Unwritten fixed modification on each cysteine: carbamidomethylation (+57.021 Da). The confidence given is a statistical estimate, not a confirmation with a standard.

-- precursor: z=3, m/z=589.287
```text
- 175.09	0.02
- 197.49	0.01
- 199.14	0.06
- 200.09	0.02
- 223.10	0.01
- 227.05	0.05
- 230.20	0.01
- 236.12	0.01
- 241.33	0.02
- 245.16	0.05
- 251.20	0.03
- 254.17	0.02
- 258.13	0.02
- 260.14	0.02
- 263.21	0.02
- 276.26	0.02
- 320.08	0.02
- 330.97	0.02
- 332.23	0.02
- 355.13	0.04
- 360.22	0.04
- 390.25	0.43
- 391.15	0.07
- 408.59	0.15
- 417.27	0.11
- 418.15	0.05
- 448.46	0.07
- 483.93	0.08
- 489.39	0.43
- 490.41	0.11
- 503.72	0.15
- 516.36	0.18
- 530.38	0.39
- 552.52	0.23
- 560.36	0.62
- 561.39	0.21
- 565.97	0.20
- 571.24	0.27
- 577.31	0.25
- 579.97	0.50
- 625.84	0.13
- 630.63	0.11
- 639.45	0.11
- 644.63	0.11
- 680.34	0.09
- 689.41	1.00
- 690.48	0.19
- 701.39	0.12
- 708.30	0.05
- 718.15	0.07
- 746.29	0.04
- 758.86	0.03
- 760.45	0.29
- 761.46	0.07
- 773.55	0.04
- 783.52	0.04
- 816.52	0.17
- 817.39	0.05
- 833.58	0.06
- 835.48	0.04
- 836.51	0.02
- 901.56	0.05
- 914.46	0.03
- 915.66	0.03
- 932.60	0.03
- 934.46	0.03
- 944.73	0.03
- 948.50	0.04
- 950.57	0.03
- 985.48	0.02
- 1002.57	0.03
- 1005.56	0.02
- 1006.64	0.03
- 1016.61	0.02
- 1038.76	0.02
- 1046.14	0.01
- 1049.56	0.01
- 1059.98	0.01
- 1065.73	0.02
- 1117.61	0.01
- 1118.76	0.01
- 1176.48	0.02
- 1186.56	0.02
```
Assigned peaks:
390.25  y4
489.39  y5
560.36  y6
689.41  y7
760.45  y8
950.57  y9
625.84  y12^2+
258.13  b2
516.36  b4
701.39  b6
816.52  b7
408.59  b7^2+
1006.64  b8
639.45  b11^2+
530.38  b9-18^2+
503.72  b8^2+ or y14^3+
391.15  y4 isotope
490.41  y5 isotope
561.39  y6 isotope
761.46  y8 isotope
817.39  b7 isotope
Hits:
1. TREEGKDW[+3.9949]AEAVGASR - 90%
Elemental formula: C72H116N24O28
Theoretical neutral mass: 1764.8391 Da
Matched intensity: 57%
Backbone bonds with an ion: 9 of 15
Protein match: Protein PRRC2B (PRRC2B, Q5JSZ5)
Protein positions: 428-443
Species: Homo sapiens
Observed mass: 1764.839 Da
Order not fixed by the main ion series: T1-R2, G5-K6, G13-R16

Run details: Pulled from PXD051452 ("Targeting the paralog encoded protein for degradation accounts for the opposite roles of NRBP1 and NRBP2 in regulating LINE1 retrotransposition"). The sample was prepared from Homo sapiens. Conditions of this sample: strain: MCF-7; material: cells; extract: immunoprecipitate, in-gel trypsin digest. Digested with trypsin. The fragment scans are low resolution (about ±0.5 m/z).